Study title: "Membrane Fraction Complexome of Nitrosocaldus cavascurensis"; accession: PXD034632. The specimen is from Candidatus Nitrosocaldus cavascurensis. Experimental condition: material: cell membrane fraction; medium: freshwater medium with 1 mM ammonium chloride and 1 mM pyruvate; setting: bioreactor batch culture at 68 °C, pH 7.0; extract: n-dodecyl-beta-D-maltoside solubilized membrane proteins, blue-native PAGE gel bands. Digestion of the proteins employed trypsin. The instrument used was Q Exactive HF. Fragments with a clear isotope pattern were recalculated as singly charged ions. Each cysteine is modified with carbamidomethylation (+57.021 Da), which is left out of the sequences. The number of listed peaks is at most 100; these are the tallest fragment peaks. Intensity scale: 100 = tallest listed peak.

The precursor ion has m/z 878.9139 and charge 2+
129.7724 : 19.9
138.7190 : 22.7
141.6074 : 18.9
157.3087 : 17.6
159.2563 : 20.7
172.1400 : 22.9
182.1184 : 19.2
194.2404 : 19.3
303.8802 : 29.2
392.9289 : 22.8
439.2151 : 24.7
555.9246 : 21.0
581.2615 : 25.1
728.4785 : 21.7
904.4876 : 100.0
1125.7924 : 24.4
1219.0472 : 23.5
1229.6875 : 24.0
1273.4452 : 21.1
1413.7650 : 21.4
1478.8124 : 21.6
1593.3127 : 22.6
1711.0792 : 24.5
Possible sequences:
  FSEM(+15.99)LNDPLINYER 0.60
Annotated peaks: 581.26 [y4]; 904.49 [y7]